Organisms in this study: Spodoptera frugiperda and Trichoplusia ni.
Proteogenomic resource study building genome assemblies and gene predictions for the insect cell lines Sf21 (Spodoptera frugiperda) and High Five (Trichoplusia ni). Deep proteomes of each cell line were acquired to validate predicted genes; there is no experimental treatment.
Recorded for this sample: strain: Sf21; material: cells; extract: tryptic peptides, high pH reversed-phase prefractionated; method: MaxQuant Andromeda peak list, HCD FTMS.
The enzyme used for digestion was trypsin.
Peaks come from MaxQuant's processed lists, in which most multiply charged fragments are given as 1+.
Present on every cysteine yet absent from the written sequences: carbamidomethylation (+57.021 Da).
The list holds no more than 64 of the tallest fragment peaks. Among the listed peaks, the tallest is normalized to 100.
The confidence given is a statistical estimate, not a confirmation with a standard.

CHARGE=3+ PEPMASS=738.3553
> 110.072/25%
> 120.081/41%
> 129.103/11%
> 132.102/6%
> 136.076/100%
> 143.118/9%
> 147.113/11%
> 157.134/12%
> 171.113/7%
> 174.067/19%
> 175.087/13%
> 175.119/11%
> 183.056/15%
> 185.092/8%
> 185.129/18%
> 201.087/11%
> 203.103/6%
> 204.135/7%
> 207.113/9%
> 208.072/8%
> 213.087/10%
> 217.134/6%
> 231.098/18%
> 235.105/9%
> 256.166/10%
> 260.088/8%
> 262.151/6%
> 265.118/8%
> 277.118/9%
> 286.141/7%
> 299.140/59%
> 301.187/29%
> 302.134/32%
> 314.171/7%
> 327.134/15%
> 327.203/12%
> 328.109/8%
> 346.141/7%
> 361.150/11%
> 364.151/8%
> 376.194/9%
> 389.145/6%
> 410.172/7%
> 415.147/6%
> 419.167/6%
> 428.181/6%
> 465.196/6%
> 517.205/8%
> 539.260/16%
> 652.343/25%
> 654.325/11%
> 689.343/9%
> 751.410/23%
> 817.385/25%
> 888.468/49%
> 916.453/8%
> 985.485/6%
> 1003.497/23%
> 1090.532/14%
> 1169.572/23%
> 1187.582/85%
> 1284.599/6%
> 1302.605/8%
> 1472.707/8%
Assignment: YYTEAIAVDPSN[+0.9840]HVLYSNR (99%)
Modified residues: deamidation on N12
Theoretical neutral mass: 2212.0437 Da
Share of listed intensity explained: 68%
Order not shown by the fragments: E4-I6, A7-V8, S17-N18
Assigned peaks:
- immonium H, 110.07
- immonium Y, 136.08
- int(AV-CO), 143.12
- int(AI-CO), 157.13
- int(AV), 171.11
- y1, 175.12
- int(PS), 185.09
- int(AI), 185.13
- int(EA), 201.09
- int(TE-CO), 203.10
- int(DP), 213.09
- int(TE), 231.10
- int(AIA), 256.17
- int(YT), 265.12
- int(AVD), 286.14
- a2, 299.14
- int(TEA), 302.13
- int(EAI), 314.17
- b2, 327.13
- y3, 376.19
- b3-H2O, 410.17
- int(DPSN[+0.9840]), 415.15
- b3, 428.18
- int(YTEA), 465.20
- y4, 539.26
- y5, 652.34
- y6, 751.41
- y7, 888.47
- y8-H2O, 985.49
- y8, 1003.50
- y9, 1090.53
- y10-H2O, 1169.57
- y10, 1187.58
- y11-H2O, 1284.60
- y11, 1302.61
- y13, 1472.71